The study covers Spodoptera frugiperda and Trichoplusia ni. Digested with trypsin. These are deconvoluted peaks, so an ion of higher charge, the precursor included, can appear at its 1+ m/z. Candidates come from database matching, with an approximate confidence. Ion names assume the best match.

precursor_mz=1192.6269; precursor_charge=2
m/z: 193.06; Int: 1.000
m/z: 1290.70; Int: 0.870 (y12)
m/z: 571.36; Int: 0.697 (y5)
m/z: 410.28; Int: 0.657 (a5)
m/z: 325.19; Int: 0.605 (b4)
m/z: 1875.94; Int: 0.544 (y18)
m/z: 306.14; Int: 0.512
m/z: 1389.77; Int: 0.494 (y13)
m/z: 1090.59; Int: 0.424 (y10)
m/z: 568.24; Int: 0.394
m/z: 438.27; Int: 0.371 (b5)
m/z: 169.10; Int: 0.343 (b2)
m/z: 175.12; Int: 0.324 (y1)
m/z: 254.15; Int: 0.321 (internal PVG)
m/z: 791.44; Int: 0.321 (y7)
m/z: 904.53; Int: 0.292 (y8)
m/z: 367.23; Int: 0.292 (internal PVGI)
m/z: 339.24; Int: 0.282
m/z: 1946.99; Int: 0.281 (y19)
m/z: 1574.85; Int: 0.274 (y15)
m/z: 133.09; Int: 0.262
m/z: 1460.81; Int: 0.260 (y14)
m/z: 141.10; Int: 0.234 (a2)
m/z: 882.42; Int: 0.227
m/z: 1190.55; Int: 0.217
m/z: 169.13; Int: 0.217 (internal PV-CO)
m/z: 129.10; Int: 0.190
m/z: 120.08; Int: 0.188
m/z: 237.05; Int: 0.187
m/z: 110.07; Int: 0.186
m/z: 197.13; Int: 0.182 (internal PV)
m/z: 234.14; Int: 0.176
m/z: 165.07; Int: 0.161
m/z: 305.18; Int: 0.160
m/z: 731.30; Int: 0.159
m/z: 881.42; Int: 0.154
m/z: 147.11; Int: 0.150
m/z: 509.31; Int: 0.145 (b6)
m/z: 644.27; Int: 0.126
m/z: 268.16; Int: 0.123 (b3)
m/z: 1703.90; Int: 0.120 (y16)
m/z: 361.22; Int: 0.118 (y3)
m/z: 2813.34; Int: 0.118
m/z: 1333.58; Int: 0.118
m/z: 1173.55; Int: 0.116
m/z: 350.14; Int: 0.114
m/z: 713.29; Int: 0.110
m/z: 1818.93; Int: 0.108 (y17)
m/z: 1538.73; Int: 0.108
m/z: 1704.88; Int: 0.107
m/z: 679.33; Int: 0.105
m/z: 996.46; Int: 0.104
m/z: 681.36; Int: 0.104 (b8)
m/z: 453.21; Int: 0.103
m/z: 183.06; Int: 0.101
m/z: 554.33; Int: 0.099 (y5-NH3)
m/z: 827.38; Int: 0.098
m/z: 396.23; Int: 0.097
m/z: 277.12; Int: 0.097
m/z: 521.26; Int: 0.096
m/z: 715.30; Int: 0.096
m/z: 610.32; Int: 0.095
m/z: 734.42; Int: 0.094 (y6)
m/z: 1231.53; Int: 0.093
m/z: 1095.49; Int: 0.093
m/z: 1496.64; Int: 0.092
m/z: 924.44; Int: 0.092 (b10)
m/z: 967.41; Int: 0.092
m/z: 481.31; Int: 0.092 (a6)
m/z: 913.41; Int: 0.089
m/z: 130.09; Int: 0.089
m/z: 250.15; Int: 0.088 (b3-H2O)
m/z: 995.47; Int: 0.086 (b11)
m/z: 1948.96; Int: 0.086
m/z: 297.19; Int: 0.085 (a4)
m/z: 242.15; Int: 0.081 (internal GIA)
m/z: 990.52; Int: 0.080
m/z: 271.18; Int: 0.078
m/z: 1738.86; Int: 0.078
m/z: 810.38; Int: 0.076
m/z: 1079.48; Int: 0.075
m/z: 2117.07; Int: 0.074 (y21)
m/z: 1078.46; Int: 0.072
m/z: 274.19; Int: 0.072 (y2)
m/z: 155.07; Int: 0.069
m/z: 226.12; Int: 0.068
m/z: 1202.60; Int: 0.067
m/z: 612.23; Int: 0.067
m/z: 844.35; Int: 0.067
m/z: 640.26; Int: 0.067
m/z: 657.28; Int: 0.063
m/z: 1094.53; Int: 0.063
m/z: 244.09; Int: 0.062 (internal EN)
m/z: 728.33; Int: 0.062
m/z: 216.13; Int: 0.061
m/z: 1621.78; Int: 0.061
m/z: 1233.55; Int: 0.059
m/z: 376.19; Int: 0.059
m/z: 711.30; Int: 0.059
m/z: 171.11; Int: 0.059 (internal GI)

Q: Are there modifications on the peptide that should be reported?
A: No, none.

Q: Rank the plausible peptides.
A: APVGIAGDENAVVTGELGYPLSVR
Confidence in the match: 0.99

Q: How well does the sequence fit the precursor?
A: Calculated m/z: 1192.6264; error: +0.4 ppm.

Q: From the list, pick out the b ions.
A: b2, b3, b4, b5, b6, b8, b10 and b11.